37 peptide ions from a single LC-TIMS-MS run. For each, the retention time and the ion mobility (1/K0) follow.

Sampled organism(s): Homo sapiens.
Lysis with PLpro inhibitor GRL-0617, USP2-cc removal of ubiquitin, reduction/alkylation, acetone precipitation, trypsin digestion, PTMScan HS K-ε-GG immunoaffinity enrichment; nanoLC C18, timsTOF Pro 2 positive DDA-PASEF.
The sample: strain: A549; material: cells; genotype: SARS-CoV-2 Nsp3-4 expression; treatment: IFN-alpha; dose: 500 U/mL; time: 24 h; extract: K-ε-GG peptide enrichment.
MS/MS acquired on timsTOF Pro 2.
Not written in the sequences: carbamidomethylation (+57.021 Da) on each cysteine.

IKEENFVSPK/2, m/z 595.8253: 23.1 min, 1/K0 0.889
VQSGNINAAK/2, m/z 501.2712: 15.9 min, 1/K0 0.792
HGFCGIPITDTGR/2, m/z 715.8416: 31.2 min, 1/K0 0.924
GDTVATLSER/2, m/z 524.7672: 23.9 min, 1/K0 0.814
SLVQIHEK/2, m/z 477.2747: 21.6 min, 1/K0 0.802
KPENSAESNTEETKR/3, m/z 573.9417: 12.4 min, 1/K0 0.809
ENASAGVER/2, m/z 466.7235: 15.0 min, 1/K0 0.761
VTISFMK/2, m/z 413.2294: 33.9 min, 1/K0 0.741
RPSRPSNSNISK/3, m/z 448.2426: 13.4 min, 1/K0 0.742
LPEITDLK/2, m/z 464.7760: 34.8 min, 1/K0 0.818
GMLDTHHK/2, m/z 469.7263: 15.6 min, 1/K0 0.778
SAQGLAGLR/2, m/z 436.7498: 25.5 min, 1/K0 0.769
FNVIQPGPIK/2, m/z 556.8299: 34.0 min, 1/K0 0.856
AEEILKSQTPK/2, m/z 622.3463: 26.7 min, 1/K0 0.903
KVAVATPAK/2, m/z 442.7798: 16.1 min, 1/K0 0.759
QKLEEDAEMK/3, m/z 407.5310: 19.0 min, 1/K0 0.714
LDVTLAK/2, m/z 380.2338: 27.7 min, 1/K0 0.724
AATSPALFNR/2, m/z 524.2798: 28.5 min, 1/K0 0.812
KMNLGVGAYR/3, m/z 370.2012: 26.1 min, 1/K0 0.710
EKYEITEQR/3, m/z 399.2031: 20.0 min, 1/K0 0.728
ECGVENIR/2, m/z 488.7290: 21.2 min, 1/K0 0.788
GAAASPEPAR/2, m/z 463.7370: 15.3 min, 1/K0 0.741
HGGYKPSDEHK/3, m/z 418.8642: 11.9 min, 1/K0 0.720
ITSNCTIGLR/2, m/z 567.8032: 26.3 min, 1/K0 0.851
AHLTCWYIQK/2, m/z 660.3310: 30.3 min, 1/K0 0.916
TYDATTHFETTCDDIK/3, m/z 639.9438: 27.6 min, 1/K0 0.820
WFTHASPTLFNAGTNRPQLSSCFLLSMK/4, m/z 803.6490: 44.6 min, 1/K0 0.884
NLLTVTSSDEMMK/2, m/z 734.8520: 36.0 min, 1/K0 0.961
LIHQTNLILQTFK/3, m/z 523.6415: 37.4 min, 1/K0 0.795
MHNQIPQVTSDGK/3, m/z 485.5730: 22.7 min, 1/K0 0.712
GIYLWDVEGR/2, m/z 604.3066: 41.4 min, 1/K0 0.889
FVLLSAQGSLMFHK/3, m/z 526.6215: 41.7 min, 1/K0 0.829
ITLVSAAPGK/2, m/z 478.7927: 28.0 min, 1/K0 0.787
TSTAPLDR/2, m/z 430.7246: 18.7 min, 1/K0 0.734
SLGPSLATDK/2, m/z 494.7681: 26.1 min, 1/K0 0.792
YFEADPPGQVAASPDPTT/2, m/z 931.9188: 33.5 min, 1/K0 1.044
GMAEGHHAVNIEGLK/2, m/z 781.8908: 24.7 min, 1/K0 1.021